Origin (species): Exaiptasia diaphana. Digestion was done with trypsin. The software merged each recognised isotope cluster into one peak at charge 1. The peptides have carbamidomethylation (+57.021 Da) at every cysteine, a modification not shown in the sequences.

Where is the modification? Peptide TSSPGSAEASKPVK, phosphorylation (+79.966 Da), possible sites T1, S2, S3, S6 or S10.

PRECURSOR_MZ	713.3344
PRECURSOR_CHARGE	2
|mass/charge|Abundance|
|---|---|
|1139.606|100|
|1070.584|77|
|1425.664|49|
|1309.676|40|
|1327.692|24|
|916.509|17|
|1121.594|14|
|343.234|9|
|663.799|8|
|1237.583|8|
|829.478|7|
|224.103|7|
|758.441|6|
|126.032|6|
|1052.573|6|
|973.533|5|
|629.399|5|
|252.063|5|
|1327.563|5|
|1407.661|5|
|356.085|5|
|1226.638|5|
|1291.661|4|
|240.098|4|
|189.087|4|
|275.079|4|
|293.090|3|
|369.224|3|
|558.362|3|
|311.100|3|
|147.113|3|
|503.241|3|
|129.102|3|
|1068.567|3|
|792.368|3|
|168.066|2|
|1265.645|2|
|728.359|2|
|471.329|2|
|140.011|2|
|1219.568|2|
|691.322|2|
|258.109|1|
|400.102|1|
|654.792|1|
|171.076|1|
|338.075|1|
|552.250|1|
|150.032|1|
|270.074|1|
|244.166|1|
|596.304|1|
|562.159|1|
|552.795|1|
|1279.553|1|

The fragment evidence, b2 at 189.087 and y12 at 1237.583, agrees with S3 but not with S2. S3 accounts for b2 at 189.087 and y12 at 1237.583, which T1 cannot do. Putting the modification on S3 matches y9 at 916.509, y10 at 973.533 and y11 at 1070.584; putting it on S6 does not. So it is S3: TSS[Phospho]PGSAEASKPVK.

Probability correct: 99%
Interpreted peaks: 1139.606 y12-98; 1070.584 y11; 1425.664 prec; 916.509 y9; 343.234 y3; 1237.583 y12; 829.478 y8; 758.441 y7; 1052.573 y11-18; 973.533 y10; 629.399 y6; 356.085 b3; 1226.638 y13-98; 189.087 b2; 558.362 y5; 147.113 y1; 129.102 y1-18; 471.329 y4; 1219.568 y12-18; 258.109 b3-98; 171.076 b2-18; 338.075 b3-18; 1279.553 b13